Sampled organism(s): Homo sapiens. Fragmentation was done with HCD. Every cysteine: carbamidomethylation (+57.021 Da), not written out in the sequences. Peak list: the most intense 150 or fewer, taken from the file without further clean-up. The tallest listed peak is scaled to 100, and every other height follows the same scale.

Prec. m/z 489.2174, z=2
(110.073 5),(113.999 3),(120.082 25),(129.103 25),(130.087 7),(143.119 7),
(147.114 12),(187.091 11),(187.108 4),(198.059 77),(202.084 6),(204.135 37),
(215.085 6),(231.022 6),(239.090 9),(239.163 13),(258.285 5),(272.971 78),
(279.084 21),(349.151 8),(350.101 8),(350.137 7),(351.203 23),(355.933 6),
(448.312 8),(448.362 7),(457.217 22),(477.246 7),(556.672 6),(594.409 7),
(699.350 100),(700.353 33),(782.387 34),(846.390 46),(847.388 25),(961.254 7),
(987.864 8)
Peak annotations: 147.114 -> y(1); 204.135 -> y(2); 351.203 -> y(3); 699.350 -> y(6); 846.390 -> y(7); 279.084 -> b(2); 129.103 -> y(1)-H2O; 130.087 -> y(1)-NH3; 187.108 -> y(2)-NH3; 782.387 -> y(7)-CH4SO; 215.085 -> b(2)-CH4SO; 457.217 -> precursor-CH4SO++; 202.084 -> internal SN; 349.151 -> internal SNF; 120.082 -> F immonium; 700.353 -> y(6) isotope; 847.388 -> y(7) isotope
Peptide call: MM[+15.9949]SNFFGK 0.85; or M[+15.9949]MSNFFGK 0.15
Modified residues: oxidation on M2; Formula: C43H64N10O12S2; Monoisotopic mass: 976.4147 Da; Protein: DNA polymerase delta subunit 3 (POLD3, Q15054); Protein's organism: Homo sapiens; Order not fixed by the main ion series: S3-F5